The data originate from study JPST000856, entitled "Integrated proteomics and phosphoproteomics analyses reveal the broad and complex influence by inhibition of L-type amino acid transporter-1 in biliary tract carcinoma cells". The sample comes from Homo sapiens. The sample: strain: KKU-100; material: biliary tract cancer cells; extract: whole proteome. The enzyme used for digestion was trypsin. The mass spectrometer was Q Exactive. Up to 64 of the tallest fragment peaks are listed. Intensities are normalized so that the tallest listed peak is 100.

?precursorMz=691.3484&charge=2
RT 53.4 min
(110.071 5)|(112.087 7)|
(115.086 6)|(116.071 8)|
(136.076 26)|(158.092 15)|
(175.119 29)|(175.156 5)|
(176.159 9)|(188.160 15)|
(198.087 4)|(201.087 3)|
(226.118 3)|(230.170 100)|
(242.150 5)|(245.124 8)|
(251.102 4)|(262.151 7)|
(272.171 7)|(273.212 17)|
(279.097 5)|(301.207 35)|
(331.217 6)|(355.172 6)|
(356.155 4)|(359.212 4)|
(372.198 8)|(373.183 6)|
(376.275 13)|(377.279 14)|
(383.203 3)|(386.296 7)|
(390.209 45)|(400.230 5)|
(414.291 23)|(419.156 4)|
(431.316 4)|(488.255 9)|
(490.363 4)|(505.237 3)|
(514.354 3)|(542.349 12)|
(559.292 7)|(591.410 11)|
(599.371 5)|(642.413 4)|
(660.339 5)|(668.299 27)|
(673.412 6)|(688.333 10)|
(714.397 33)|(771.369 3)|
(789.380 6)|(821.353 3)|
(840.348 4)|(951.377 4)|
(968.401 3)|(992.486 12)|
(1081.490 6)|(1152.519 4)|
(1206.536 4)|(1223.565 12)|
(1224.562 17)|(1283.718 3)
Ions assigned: 175.119 y1 +R | 262.151 y2 +S | 390.209 y3 +Q | 505.237 y4 +D | 668.299 y5 +Y | 840.348 y7 +GD | 968.401 y8 +Q | 1081.490 y9 +L | 301.207 b1 +[+229.1629]-A | 414.291 b2 +L | 542.349 b3 +Q | 599.371 b4 +G | 714.397 b5 +D | 992.486 b7 +YD | 158.092 y1-NH3 | 245.124 y2-NH3 | 372.198 y3-H2O | 373.183 y3-NH3 | 951.377 y8-NH3 | 273.212 a1 | 386.296 a2 | 514.354 a3 | 242.150 int. LQ | 251.102 int. DY-CO | 279.097 int. DY | 112.087 R-NH3 immonium | 136.076 Y immonium | 230.170 intact tag
Candidate: [+229.1629]-ALQGDYDQSR
Estimated confidence: confident, 99%
Could also be: nothing close
Modifications: a TMT 6/10/11-plex tag on the N-terminus
Theoretical neutral mass: 1380.6836 Da
Precursor error: -1.0 ppm
Intensity explained: 66%
Backbone bonds with an ion: 9 of 9
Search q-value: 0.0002
Protein's organism: Homo sapiens
Measured neutral mass: 1380.682 Da
Order not shown by the fragments: none
Likely co-fragmented peptide: [+229.1629]-EEAETPAEATGK[+229.1629]PQR [z=3] - 400.230 y3 | 488.255 b2 | 559.292 b3 | 688.333 b4 | 789.380 b5 | 1283.718 y10